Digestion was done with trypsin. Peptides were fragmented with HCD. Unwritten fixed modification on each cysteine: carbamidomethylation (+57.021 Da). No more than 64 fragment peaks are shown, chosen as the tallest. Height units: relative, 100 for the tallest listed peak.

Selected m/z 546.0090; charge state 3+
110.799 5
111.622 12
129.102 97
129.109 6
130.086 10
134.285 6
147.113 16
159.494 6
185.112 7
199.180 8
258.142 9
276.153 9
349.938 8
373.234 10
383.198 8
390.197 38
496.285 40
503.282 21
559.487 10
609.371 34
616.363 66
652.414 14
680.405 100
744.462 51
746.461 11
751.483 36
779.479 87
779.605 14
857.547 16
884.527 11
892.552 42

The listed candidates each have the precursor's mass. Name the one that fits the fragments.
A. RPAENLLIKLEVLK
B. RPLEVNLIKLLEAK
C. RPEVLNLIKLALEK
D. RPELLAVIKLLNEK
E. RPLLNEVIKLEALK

Selected: D, RPELLAVIKLLNEK. Totals of matched b and y ions: 1 for A, 2 for B, 3 for C, 13 for D and 1 for E.

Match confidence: 0.99
Ions assigned: 680.41 = b6, 129.10 = y1-H2O, 779.48 = b7, 616.36 = y5, 744.46 = y6, 892.55 = b8, 496.29 = b4, 390.20 = y3, 751.48 = a7, 609.37 = b5, 503.28 = y4, 857.55 = y7, 147.11 = y1, 652.41 = a6, 130.09 = y1-NH3, 258.14 = y2-H2O, 276.15 = y2, 383.20 = b3